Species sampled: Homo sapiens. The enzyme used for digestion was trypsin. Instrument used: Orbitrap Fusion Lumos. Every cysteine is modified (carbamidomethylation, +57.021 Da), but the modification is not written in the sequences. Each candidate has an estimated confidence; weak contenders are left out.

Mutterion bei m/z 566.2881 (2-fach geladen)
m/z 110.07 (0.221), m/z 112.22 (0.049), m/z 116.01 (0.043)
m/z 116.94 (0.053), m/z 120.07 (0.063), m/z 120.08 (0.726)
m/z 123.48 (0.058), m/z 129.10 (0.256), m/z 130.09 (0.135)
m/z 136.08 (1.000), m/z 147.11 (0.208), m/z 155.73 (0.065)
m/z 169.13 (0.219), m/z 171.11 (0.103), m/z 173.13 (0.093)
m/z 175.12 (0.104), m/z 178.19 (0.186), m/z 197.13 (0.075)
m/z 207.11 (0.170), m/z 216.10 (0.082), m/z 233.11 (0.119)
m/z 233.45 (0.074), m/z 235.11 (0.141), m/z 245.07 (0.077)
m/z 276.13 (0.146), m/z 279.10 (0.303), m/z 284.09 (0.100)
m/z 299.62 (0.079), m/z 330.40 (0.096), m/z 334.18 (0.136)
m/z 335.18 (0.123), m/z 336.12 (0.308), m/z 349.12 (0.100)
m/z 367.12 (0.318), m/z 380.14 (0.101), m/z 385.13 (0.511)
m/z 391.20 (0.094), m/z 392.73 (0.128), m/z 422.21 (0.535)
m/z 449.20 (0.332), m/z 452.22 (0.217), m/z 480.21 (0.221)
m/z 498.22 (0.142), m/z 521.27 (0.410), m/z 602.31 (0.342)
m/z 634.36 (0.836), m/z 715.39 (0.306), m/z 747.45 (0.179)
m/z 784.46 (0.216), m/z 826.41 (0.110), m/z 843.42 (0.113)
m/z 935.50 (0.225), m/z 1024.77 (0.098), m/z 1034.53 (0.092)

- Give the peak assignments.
  147.11 (y1), 335.18 (y3), 422.21 (y4), 521.27 (y5), 634.36 (y6), 284.09 (b3), 385.13 (b4), 498.22 (b5), 129.10 (y1-H2O), 130.09 (y1-NH3), 367.12 (b4-H2O), 480.21 (b5-H2O)

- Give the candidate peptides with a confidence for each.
    (-17.03)-QGDTILVSGMK - almost certain

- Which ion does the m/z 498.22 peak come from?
  What appears at m/z 498.22 is b5, namely the first 5 residues (QGDTI), charge 1+.

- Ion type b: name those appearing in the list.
  b3, b4 and b5.

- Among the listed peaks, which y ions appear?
  y1, y3, y4, y5 and y6.

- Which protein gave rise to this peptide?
  Nuclear pore membrane glycoprotein 210 (NUP210, Q8TEM1), residues 202 to 212.